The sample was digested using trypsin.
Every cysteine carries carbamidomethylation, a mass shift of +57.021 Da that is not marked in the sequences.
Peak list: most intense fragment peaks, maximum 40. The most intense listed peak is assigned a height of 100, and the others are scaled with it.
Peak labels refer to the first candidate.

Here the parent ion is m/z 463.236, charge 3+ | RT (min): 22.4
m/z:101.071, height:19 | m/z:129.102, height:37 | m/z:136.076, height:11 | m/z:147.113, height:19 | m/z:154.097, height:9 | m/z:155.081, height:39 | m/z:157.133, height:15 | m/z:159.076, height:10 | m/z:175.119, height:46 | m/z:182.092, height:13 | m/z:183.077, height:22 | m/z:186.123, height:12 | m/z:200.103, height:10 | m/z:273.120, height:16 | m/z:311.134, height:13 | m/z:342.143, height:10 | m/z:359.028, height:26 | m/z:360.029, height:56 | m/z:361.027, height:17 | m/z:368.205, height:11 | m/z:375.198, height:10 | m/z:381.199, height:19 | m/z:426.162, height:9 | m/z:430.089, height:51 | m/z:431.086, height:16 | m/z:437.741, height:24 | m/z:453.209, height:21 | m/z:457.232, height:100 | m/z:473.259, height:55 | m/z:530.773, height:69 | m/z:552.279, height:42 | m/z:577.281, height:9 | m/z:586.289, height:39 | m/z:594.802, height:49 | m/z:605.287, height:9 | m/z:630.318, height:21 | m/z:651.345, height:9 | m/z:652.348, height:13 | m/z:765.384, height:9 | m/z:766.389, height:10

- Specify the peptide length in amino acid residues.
  Residues: 12.

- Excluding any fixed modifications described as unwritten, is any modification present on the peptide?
  Nope.

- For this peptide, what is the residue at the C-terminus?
  R, arginine.

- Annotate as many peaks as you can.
  101.071: a(1)
175.119: y(1)
182.092: b(2)-H2O
183.077: b(2)-NH3
200.103: b(2)
311.134: b(3)-NH3
375.198: y(3)
381.199: y(6)++
426.162: b(4)-NH3
437.741: y(7)++
457.232: prec-H2O+++
473.259: y(8)++
530.773: y(9)++
586.289: y(10)-NH3++
594.802: y(10)++
605.287: y(5)
630.318: y(11)++
766.389: b(7)-NH3

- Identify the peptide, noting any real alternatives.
  QAQDAIRTEAER
Confidence: firm

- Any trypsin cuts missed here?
  1 left uncut: after R7.

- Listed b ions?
  b2.

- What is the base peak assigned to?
  The m/z 457.232 peak is prec-H2O+++, meaning the whole peptide after loss of water.